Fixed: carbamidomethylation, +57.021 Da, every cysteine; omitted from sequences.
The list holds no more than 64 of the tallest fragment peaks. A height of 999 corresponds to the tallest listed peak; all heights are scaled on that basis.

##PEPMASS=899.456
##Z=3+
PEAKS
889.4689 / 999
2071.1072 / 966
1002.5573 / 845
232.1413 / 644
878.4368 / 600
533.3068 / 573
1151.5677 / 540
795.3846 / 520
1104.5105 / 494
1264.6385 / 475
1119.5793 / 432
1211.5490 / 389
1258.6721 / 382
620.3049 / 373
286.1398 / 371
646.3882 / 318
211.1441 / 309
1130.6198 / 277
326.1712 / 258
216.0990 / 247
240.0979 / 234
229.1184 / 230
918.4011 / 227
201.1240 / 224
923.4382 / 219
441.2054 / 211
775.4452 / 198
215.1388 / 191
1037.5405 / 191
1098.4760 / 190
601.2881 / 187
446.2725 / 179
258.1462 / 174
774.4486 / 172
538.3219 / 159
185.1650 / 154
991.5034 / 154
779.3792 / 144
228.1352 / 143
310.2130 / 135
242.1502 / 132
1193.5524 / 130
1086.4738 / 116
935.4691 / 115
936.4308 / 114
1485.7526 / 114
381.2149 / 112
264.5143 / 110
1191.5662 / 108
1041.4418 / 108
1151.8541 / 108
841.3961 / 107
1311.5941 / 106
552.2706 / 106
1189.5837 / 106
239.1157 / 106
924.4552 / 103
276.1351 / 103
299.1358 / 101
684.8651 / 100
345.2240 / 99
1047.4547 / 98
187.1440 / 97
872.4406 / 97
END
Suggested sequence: DGLEDPLDDAGLVQQQLDQLSTIGR, probability 0.90
PTMs: none; Matched intensity: 39%; Bond coverage: 14 of 24; Observed mass: 2695.346 Da; Order not fixed by the main ion series: D1-L3, E4-A10, V13-Q14, G24-R25
Peak labels:
mz,ion
889.4689,y8
1002.5573,y9
232.1413,y2
533.3068,y5
1211.5490,b12
1258.6721,y11
286.1398,b3
646.3882,y6
1130.6198,y10
326.1712,internal-DPL
1098.4760,b11
446.2725,y4
258.1462,a3
774.4486,y7
242.1502,internal-AGL
1193.5524,b12-H2O
1041.4418,b10
684.8651,y12-H2O++
345.2240,y3
872.4406,y8-NH3

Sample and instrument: The sample originates from Danio rerio. Conditions of this sample: material: regenerating mandible tissue. The protease here was trypsin. Instrument of acquisition: Q Exactive HF. Fragment m/z values are singly charged equivalents where a charge could be assigned, and as recorded otherwise.